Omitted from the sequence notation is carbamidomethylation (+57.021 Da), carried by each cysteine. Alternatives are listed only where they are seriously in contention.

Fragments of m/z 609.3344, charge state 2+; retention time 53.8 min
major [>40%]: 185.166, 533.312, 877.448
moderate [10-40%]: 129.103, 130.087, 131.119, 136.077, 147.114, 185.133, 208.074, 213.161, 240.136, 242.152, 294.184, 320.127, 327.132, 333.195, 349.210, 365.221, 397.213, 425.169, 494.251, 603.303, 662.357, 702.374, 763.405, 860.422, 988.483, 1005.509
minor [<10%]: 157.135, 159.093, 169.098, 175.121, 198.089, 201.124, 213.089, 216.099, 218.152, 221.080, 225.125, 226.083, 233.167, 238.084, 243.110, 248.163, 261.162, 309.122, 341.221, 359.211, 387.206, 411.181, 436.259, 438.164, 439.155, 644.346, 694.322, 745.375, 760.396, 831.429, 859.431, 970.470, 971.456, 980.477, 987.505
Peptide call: VLQNTEPAAFK (almost certain)
Formula: C55H88N14O17
Calculated monoisotopic mass: 1216.6452 Da
Mass error: +7.4 ppm
Explained intensity: 65%
Protein: Gelsolin-like domain-containing protein (A0A8R2HNI6)
Position in protein: 374-384
Precursor neutral mass: 1216.654 Da
Marked peaks: {"y1": 147.11, "y2": 294.18, "y3": 365.22, "y4": 436.26, "y5": 533.31, "y6": 662.36, "y7": 763.41, "y8": 877.45, "y9": 1005.51, "b2": 213.16, "b3": 341.22, "y1-18": 129.10, "y1-17": 130.09, "y6-18": 644.35, "y8-18": 859.43, "y8-17": 860.42, "y9-18": 987.51, "y9-17": 988.48, "y9-18^2": 494.25, "a2": 185.17, "int(PA)": 169.10, "int(NT-18)": 198.09, "int(NT)": 216.10, "int(PAA)": 240.14, "int(LQ)": 242.15, "int(QN)": 243.11, "int(PAAF)": 387.21}

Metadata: The biological material was derived from Bombyx mori. Proteolysis was carried out with trypsin. Fragmentation was carried out by HCD, with Orbitrap Exploris 480 as the instrument.